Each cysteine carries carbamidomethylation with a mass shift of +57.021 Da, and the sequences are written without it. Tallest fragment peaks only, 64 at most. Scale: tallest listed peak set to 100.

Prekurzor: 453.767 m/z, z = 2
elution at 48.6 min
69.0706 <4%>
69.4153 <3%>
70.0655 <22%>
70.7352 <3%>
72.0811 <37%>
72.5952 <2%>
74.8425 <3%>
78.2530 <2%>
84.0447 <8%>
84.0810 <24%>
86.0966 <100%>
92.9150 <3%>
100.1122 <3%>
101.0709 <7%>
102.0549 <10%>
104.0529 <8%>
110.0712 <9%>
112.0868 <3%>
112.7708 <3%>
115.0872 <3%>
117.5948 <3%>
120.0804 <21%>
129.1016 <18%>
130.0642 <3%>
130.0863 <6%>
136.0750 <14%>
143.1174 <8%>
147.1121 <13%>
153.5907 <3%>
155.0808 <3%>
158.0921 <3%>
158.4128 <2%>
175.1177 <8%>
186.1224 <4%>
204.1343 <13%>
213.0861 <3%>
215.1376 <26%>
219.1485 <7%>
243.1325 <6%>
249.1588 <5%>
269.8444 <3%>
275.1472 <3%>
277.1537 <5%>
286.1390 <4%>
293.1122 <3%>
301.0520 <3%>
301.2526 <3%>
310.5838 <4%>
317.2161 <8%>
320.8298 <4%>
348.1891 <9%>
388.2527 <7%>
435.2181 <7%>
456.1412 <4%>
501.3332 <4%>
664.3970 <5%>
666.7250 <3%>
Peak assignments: 147.1121: y1, 204.1343: y2, 317.2161: y3, 388.2527: y4, 501.3332: y5, 664.3970: y6, 243.1325: b2, 129.1016: y1-H2O, 130.0863: y1-NH3, 186.1224: y2-H2O, 215.1376: a2, 249.1588: internal-YL-CO, 277.1537: internal-YL, 293.1122: internal-EY, 348.1891: internal-YLA, 84.0447: E-H2O immonium, 84.0810: K-NH3 immonium, 86.0966: L/I immonium, 102.0549: E immonium, 136.0750: Y immonium
ID: LEYLALGK
Probability correct: 0.99
Other contenders: none found
Modified residues: none
Chemical formula: C43H71N9O12
Theoretical neutral mass: 905.5222 Da
Explained intensity: 57%
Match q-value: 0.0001
Source protein: Deoxyribodipyrimidine photo-lyase (phrA, A0A0K2G6U9)
Taxon: Nitrospira moscoviensis
Observed mass: 905.519 Da

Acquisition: The origin of the sample is Nitrospira moscoviensis. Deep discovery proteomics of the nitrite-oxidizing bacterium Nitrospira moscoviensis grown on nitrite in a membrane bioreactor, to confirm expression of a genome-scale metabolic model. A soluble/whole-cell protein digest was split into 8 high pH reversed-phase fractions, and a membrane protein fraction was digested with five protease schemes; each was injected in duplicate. Experimental condition: run type: fraction series; strain: M-1; genome: NZ_CP011801.1; material: cells; medium: NOB mineral salts medium with nitrite; setting: membrane bioreactor, steady state; extract: soluble protein fraction, high pH reversed-phase fractionated; fraction: high pH fraction 4. Proteins were digested with trypsin. Acquired on Q Exactive.